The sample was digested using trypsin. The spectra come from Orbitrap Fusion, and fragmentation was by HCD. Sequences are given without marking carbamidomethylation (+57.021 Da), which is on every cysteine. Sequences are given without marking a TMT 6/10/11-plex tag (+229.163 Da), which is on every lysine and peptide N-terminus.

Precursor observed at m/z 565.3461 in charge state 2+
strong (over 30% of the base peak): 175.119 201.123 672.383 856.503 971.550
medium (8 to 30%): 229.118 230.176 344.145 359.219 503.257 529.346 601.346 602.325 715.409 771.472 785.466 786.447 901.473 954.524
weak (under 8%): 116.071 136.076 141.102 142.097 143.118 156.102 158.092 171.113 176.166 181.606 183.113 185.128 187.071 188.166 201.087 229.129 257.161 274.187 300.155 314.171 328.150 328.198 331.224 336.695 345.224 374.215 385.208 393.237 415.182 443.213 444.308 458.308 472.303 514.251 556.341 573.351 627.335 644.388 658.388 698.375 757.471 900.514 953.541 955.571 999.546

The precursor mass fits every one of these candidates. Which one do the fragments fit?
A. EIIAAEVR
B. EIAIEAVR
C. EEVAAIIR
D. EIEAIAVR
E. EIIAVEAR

EIEAIAVR, candidate D. Matches among the b and y ions: 8 for A, 10 for B, 4 for C, 14 for D and 6 for E.

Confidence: 99%
Peaks accounted for:
y1	175.119
y2	274.187
y3	345.224
y4	458.308
y5	529.346
y6	658.388
y7	771.472
b1	359.219
b2	472.303
b3	601.346
b4	672.383
b5	785.466
b6	856.503
b7	955.571
y1-NH3	158.092
y2-NH3	257.161
y3-NH3	328.198
a1	331.224
a2	444.308
a3	573.351
a4	644.388
a5	757.471
prec-H2O^2	556.341
internal AV-CO	143.118
internal AV	171.113
internal AI	185.128
internal EA	201.087
internal IEA	314.171
internal EAIA	385.208